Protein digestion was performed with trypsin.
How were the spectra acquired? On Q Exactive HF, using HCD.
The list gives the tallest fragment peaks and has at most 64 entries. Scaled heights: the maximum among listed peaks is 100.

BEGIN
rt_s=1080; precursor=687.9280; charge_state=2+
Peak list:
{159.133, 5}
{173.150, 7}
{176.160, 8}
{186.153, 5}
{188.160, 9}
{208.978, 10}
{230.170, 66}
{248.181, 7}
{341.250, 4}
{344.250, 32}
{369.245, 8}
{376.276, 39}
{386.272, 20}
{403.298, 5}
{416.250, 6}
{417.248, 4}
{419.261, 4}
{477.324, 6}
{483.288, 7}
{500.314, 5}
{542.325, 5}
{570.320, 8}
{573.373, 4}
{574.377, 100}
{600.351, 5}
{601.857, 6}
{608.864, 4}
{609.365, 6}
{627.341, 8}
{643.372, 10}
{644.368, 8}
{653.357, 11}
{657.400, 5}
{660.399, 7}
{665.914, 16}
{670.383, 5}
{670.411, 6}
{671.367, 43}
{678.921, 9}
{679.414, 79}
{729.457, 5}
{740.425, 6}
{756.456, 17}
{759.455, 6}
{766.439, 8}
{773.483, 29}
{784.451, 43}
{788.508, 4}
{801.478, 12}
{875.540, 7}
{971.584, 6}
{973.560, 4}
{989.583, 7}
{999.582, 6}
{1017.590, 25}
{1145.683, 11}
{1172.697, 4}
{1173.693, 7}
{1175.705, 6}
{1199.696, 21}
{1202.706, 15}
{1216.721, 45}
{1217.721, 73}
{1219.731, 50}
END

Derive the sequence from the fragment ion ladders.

At charge 2+, a precursor m/z of 687.9280 gives a neutral mass of 1373.841 Da.

With water plus a proton (19.018) as the starting point, the y ladder from the C-terminus reads:
y1 376.276: +357.258 = K(+229.16)
y2 477.324: +101.048 = T
y3 574.377: +97.053 = P
y5 788.508: +214.131 = a gap, perhaps L/I + T
y6 875.540: +87.032 = S
y7 989.583: +114.043 = N
The whole peptide (MH+) lies 385.27 above the last y ion, matching R with the terminal +229.16

b series | from N-terminus | start H+ (1.007):
b1 386.272: +385.265 = R with the terminal +229.16
b2 500.314: +114.042 = N
b ion 801.478: +301.164 = an open gap
b ion 999.582: +198.104 = a gap, perhaps P + T
Last b ion to MH+ minus water: 357.26 = K(+229.16)

Together the steps give (+229.16)-RNS<gap 214.131>PTK(+229.16), with each open stretch written as its mass.

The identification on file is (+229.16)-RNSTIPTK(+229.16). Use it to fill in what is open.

- TI: calculated 214.132, observed 214.131
Peptide mass: 1373.840 Da (calculated).

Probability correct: 99%
What each peak is: intact tag (230.170), y1 (376.276), b1 (386.272), y2 (477.324), b2-NH3 (483.288), b2 (500.314), b3-NH3 (570.320), y3 (574.377), b4-H2O (670.383), b4-NH3 (671.367), p-H2O(2+) (678.921), p-NH3(2+) (679.414), a5 (773.483), b5-NH3 (784.451), y5 (788.508), b5 (801.478), y6 (875.540), a7 (971.584), y7 (989.583), b7 (999.582)